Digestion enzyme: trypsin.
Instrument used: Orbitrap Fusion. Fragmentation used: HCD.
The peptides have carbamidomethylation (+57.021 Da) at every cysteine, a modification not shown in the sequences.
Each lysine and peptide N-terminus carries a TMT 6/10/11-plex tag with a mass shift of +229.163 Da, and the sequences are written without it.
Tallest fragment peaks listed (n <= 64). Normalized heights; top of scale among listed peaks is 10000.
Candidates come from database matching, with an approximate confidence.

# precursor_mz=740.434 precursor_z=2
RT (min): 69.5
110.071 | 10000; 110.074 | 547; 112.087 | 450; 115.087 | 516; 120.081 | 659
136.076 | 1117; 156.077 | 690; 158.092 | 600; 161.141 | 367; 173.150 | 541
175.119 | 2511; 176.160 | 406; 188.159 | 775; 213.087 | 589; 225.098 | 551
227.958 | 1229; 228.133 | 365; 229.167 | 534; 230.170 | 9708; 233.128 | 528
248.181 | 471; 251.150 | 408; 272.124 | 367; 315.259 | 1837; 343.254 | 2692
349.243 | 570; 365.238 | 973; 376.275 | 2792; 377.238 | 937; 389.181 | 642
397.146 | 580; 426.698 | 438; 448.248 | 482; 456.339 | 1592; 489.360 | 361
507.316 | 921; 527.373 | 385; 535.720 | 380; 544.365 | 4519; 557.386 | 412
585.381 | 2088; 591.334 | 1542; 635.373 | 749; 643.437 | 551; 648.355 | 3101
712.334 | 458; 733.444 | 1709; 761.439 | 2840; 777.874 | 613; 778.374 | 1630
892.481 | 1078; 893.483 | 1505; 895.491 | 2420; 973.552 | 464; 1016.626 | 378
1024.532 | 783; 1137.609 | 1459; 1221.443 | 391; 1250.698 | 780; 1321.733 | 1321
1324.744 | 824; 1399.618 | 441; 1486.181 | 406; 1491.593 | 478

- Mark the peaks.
  136.076 -> Y immonium | 230.170 -> intact tag | 315.259 -> a1 | 343.254 -> b1 | 376.275 -> y1 | 389.181 -> int PYQ | 448.248 -> y5^2 | 456.339 -> b2 | 507.316 -> y2 | 557.386 -> a3 | 585.381 -> b3 | 635.373 -> y3 | 895.491 -> y5 | 973.552 -> b6 | 1024.532 -> y6 | 1137.609 -> y7

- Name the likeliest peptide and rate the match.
    LLEPYQMK - confident

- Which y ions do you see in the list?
  y1, y2, y3, y5, y6 and y7.